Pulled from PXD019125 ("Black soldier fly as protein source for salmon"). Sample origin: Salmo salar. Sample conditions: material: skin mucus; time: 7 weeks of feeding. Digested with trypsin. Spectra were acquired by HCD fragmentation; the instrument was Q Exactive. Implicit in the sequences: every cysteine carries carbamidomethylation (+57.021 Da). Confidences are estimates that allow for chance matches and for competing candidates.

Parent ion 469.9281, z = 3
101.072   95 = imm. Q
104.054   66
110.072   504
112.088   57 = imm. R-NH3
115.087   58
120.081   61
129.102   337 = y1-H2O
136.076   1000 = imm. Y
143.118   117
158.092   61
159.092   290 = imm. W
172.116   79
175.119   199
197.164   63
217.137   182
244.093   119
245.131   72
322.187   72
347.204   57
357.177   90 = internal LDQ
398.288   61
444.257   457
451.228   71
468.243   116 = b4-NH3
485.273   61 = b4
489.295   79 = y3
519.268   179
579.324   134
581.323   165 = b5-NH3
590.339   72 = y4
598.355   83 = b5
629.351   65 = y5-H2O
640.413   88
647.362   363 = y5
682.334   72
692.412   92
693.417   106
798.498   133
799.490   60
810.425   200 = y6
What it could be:
1. KLDQLYGTWRK, probability 99%
Chemical formula: C65H102N18O17; Intensity explained: 49%; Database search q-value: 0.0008; Measured neutral mass: 1406.762 Da